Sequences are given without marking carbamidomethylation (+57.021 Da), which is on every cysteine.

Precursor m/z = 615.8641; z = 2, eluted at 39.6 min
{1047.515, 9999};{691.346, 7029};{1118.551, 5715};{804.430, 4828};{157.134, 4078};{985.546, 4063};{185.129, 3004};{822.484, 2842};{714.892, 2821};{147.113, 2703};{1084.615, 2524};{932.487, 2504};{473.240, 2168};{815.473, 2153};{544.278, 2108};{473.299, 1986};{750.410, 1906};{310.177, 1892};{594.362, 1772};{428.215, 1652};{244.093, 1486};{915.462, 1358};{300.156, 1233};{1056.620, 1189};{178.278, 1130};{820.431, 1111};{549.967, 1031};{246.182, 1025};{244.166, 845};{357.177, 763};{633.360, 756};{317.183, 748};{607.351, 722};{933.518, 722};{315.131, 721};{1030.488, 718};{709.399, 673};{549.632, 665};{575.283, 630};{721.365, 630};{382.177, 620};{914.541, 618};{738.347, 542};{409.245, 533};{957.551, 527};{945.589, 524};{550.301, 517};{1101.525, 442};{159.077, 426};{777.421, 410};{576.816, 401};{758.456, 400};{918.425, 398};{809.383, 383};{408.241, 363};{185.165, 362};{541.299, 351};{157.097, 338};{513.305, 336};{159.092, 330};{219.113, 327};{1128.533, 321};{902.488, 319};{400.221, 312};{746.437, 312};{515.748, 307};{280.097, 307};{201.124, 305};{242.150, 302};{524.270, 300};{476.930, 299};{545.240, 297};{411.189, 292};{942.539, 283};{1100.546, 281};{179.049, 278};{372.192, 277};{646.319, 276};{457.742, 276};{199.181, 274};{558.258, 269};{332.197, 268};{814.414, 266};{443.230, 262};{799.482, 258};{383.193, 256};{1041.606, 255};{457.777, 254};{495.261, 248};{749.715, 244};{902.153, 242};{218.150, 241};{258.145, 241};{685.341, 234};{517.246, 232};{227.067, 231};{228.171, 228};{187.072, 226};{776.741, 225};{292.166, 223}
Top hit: (carb)-LEPRGLIYVK, probability 90%
Modified residues: carbamylation on the N-terminus | Elemental formula: C57H95N15O15 | Bonds covered: 7 of 9 | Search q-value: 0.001 | Neutral mass: 1229.714 Da
Peak assignments: 985.546: b8, 822.484: b7, 147.113: y1, 1084.615: b9, 473.299: y8++, 1056.620: y9-H2O, 246.182: y2, 607.351: p-NH3++, 709.399: b6, 409.245: y3, 957.551: a8, 945.589: y8, 157.097: b1, 383.193: b3, 258.145: a2, 228.171: y2-H2O

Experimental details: The study's record names Homo sapiens and Mus musculus. The peptides result from digestion with trypsin. For these measurements the instrument was Orbitrap Fusion Lumos and fragmentation was done by HCD.